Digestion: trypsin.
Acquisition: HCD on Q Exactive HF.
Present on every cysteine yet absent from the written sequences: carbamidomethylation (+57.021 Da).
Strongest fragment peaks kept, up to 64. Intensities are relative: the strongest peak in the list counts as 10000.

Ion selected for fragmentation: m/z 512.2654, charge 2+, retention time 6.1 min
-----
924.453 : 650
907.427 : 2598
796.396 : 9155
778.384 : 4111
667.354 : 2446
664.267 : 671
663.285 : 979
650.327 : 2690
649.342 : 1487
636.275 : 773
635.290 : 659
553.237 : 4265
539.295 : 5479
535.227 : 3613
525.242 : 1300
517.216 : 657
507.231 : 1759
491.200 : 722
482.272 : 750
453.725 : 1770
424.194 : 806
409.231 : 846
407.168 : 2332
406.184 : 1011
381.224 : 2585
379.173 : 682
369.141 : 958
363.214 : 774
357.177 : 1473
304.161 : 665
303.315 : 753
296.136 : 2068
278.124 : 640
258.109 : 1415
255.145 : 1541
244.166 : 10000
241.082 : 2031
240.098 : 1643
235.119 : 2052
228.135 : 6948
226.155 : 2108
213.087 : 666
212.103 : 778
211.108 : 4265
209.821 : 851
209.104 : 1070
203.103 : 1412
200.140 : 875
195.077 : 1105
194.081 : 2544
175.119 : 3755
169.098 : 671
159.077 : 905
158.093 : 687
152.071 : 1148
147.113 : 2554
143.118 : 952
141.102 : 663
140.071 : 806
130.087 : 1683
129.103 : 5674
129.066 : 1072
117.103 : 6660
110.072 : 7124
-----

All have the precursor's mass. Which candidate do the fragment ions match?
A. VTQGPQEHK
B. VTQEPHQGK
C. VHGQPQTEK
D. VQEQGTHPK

Answer: D
The counts of b and y ions that match are 2 for A, 2 for B, 2 for C and 10 for D.

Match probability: 99%
Identified fragments: {"H immonium": 110.072, "y(1)-H2O": 129.103, "y(1)-NH3": 130.087, "y(1)": 147.113, "int(GT)": 159.077, "a(2)": 200.140, "b(2)-NH3": 211.108, "y(2)-H2O": 226.155, "b(2)": 228.135, "int(HP)": 235.119, "int(QE-H2O)": 240.098, "y(2)": 244.166, "int(QE)": 258.109, "int(GTH-H2O)": 278.124, "int(GTH)": 296.136, "b(3)": 357.177, "y(3)-H2O": 363.214, "y(3)": 381.224, "int(QGTH)": 424.194, "y(8)-H2O++": 453.725, "y(4)": 482.272, "y(5)": 539.295, "y(6)-H2O": 649.342, "y(6)-NH3": 650.327, "y(6)": 667.354, "y(7)-H2O": 778.384, "y(7)": 796.396, "y(8)-NH3": 907.427, "y(8)": 924.453}